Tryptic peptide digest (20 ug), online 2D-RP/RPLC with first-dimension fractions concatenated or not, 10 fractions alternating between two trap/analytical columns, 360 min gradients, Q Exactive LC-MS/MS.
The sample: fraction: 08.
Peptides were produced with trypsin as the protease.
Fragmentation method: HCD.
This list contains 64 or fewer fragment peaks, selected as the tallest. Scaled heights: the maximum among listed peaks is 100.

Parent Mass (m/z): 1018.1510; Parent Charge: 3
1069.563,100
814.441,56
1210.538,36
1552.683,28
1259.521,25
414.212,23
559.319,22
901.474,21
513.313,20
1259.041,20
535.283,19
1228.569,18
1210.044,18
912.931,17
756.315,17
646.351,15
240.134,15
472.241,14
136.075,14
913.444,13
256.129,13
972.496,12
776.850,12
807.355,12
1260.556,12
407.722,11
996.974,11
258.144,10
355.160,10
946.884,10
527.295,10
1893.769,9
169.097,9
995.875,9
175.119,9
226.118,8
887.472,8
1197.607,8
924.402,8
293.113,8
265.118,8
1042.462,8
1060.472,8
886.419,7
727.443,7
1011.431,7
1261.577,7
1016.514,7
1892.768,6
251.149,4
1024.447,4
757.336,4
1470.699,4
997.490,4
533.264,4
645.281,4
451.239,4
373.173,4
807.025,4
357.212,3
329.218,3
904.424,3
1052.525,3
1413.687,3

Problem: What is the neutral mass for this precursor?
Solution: (m/z − 1.00728) × 3 = 3051.431 Da.

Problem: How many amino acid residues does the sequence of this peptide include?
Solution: The peptide has 31 residues.

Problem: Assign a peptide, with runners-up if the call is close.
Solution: ASVVDPSTESSPAPQEGSEQPASPASPLSSR
Estimated confidence: 0.99

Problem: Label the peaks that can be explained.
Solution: [(1069.563, "y11"), (814.441, "y8"), (1210.538, "b13-H2O"), (559.319, "y5"), (901.474, "y9"), (535.283, "y11++"), (1228.569, "b13"), (912.931, "y18++"), (646.351, "y6"), (240.134, "b3-H2O"), (472.241, "b5"), (256.129, "int(SPA)"), (972.496, "y10"), (407.722, "y8++"), (996.974, "y20++"), (258.144, "b3"), (355.160, "int(PQE)"), (169.097, "int(PA)"), (175.119, "y1"), (226.118, "int(PQ)"), (1197.607, "y12"), (1042.462, "b11-H2O"), (1060.472, "b11"), (886.419, "b9"), (1470.699, "y15"), (451.239, "y9++"), (357.212, "b4"), (329.218, "a4"), (904.424, "y18-NH3++"), (1052.525, "y11-NH3"), (1413.687, "y14")]